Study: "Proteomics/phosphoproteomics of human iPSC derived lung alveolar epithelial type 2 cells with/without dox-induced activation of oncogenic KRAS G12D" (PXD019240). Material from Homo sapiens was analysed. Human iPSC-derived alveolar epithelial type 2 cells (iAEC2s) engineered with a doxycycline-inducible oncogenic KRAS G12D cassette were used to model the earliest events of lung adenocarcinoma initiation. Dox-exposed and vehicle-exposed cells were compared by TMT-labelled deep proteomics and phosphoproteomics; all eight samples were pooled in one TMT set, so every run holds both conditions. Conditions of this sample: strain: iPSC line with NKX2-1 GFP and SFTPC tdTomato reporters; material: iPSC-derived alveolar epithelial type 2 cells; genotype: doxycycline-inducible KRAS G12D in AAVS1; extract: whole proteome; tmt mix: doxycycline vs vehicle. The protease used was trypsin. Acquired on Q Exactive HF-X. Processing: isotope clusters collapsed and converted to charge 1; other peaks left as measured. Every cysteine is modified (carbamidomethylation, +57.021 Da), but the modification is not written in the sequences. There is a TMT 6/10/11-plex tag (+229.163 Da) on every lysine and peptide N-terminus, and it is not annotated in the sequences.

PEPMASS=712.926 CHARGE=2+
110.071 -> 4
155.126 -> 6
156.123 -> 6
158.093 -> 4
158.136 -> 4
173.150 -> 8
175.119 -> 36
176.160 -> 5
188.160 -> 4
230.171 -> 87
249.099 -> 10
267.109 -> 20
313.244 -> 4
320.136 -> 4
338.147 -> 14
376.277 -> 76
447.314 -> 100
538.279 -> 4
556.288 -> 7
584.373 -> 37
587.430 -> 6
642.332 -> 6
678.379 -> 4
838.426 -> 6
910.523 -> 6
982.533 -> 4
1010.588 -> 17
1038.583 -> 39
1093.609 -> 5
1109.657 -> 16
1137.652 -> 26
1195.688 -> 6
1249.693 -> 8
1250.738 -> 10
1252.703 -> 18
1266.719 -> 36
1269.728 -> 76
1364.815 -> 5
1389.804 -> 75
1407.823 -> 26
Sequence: KYCQVIR
Reliability: highly likely
Chemical formula: C58[13C]8H111N15[15N]2O15S | Theoretical neutral mass: 1423.8375 Da | Backbone bonds with an ion: 5 of 6 | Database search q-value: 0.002 | Observed mass: 1423.837 Da | Order taken from the database: Y2-C3
Annotated peaks:
110.071 -> 4 <unknown>
155.126 -> 6 <unknown>
156.123 -> 6 <unknown>
158.093 -> 4 <y1-NH3>
158.136 -> 4 <unknown>
173.150 -> 8 <unknown>
175.119 -> 36 <y1>
176.160 -> 5 <unknown>
188.160 -> 4 <unknown>
230.171 -> 87 <whole tag>
249.099 -> 10 <unknown>
267.109 -> 20 <unknown>
313.244 -> 4 <unknown>
320.136 -> 4 <unknown>
338.147 -> 14 <unknown>
376.277 -> 76 <unknown>
447.314 -> 100 <unknown>
538.279 -> 4 <unknown>
556.288 -> 7 <unknown>
584.373 -> 37 <unknown>
587.430 -> 6 <b1>
642.332 -> 6 <unknown>
678.379 -> 4 <unknown>
838.426 -> 6 <y6>
910.523 -> 6 <b3>
982.533 -> 4 <unknown>
1010.588 -> 17 <a4>
1038.583 -> 39 <b4>
1093.609 -> 5 <unknown>
1109.657 -> 16 <a5>
1137.652 -> 26 <b5>
1195.688 -> 6 <unknown>
1249.693 -> 8 <unknown>
1250.738 -> 10 <b6>
1252.703 -> 18 <unknown>
1266.719 -> 36 <unknown>
1269.728 -> 76 <unknown>
1364.815 -> 5 <unknown>
1389.804 -> 75 <unknown>
1407.823 -> 26 <unknown>